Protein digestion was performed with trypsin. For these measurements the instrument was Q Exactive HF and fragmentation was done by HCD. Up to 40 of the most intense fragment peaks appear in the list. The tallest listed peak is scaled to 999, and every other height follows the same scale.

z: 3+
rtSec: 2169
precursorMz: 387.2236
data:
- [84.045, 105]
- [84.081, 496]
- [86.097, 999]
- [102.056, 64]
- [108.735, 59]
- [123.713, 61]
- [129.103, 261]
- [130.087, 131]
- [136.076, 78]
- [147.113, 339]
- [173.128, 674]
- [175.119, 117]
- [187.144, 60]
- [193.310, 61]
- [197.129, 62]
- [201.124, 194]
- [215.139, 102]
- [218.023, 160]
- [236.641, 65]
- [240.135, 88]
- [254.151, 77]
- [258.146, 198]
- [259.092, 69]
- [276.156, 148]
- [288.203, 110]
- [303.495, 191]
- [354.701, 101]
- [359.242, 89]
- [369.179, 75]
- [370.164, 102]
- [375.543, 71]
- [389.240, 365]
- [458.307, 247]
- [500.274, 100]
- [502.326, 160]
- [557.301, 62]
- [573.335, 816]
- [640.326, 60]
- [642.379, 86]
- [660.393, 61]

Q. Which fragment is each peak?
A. 147.113 [y1], 276.156 [y2], 389.240 [y3], 502.326 [y4], 660.393 [y6], 258.146 [b2], 500.274 [b4], 557.301 [b5], 129.103 [y1-H2O], 130.087 [y1-NH3], 642.379 [y6-H2O], 240.135 [b2-H2O], 369.179 [b3-H2O], 370.164 [b3-NH3], 640.326 [b6-H2O], 187.144 [int TL-CO], 197.129 [int TL-H2O], 215.139 [int TL], 259.092 [int EE], 84.045 [imm(E-H2O)], 84.081 [imm(K-NH3)], 86.097 [imm(L/I)], 102.056 [imm(E)]

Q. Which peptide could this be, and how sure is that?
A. KEEIGTLLEK
ID confidence: secure, 99%

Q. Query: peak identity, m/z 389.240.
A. The peak at m/z 389.240 is y3: the last 3 residues (LEK), charge 1+.

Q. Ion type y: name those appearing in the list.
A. y1, y2, y3, y4 and y6.

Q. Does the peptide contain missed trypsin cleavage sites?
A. The enzyme failed to cut after K1, giving a count of 1.